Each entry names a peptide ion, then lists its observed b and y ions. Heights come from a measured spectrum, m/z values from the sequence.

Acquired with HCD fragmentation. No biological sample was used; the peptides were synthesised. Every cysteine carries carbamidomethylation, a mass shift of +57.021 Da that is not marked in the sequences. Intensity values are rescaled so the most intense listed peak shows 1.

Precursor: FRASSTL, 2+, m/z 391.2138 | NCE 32
132.102 [1.000] y_1
549.278 [0.600] b_5
650.326 [0.580] b_6
462.246 [0.470] b_4
304.177 [0.220] b_2
233.150 [0.210] y_2
375.214 [0.130] b_3

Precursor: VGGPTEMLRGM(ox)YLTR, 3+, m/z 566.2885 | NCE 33
799.395 [1.000] y_14 2+
693.847 [0.320] y_11 2+
770.884 [0.270] y_13 2+
643.323 [0.230] y_10 2+
578.802 [0.190] y_9 2+
742.373 [0.140] y_12 2+
157.097 [0.110] b_2
513.282 [0.070] y_8 2+
175.119 [0.050] y_1
214.119 [0.040] b_3
456.740 [0.040] y_7 2+
699.349 [0.030] y_5
756.371 [0.020] y_6
552.314 [0.010] y_4
761.873 [0.010] b_14 2+

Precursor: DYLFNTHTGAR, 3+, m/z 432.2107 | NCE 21
508.767 [1.000] y_9 2+
452.225 [0.680] y_8 2+
279.098 [0.250] b_2
378.691 [0.140] y_7 2+
756.375 [0.060] y_7
404.225 [0.050] y_4
541.284 [0.050] y_5
392.182 [0.040] b_3
642.332 [0.040] y_6
321.670 [0.030] y_6 2+
271.146 [0.020] y_5 2+
303.178 [0.020] y_3
590.299 [0.010] y_10 2+

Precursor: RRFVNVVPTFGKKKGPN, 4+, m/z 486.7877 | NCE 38
436.267 [1.000] b_7 2+
386.732 [0.670] b_6 2+
535.317 [0.350] b_9 2+
337.198 [0.260] b_5 2+
543.325 [0.190] y_5
133.061 [0.180] y_1
415.230 [0.160] y_4
728.441 [0.130] y_7
230.114 [0.120] y_2
484.793 [0.120] b_8 2+
287.135 [0.090] y_3
537.309 [0.090] y_10 2+
364.724 [0.070] y_7 2+
438.259 [0.070] y_8 2+
637.362 [0.070] b_11 2+
608.851 [0.060] b_10 2+
875.510 [0.060] y_8
572.346 [0.050] b_15 3+
701.409 [0.050] b_12 2+
671.420 [0.040] y_6
772.458 [0.040] b_6
871.526 [0.040] b_7
336.214 [0.030] y_6 2+
586.843 [0.030] y_11 2+
291.180 [0.020] b_7 3+
357.214 [0.020] b_9 3+
488.782 [0.020] y_9 2+
510.640 [0.020] b_13 3+
693.399 [0.020] y_13 2+
765.457 [0.020] b_13 2+
976.557 [0.020] y_9
1073.610 [0.020] y_10
157.108 [0.010] b_2 2+
280.177 [0.010] b_4 2+
829.504 [0.010] b_14 2+